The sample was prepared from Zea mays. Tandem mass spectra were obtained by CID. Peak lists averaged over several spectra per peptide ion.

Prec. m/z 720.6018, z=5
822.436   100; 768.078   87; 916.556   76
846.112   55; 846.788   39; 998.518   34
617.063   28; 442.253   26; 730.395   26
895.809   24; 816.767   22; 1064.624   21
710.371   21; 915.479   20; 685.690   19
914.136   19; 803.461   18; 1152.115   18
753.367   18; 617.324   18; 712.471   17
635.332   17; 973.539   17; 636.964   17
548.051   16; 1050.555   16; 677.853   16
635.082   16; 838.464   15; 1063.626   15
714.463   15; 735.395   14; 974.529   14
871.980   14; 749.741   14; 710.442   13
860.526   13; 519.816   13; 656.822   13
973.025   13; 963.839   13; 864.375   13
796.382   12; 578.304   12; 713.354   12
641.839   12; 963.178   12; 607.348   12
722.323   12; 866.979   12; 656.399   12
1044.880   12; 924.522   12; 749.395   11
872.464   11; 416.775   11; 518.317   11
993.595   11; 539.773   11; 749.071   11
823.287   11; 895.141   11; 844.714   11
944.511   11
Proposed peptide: LLLKMLFGFAYGGPFGHFLHKILDYIFQGKK
Probability: 90%
Modified residues: none | Elemental formula: C179H264N40O37S | Monoisotopic mass: 3597.9727 Da | Matched intensity: 42% | Bonds covered: 11 of 30 | Residues the ladder does not order: L1-L6, G13-H17, F18-L23, Y25-I26, F27-K31
Annotation:
ion	m/z
y7++	442.253
y5	607.348
b17+++	617.324
b6	712.471
y19+++	749.071
y19+++ 13C	749.395
y19+++ 13C2	749.741
y20+++	768.078
y21+++	822.436
y22+++	846.112
y14-NH3++	866.979
y23+++	895.141
y24+++	914.136
b8	916.556
y25+++	963.178
y8	998.518
b9	1063.626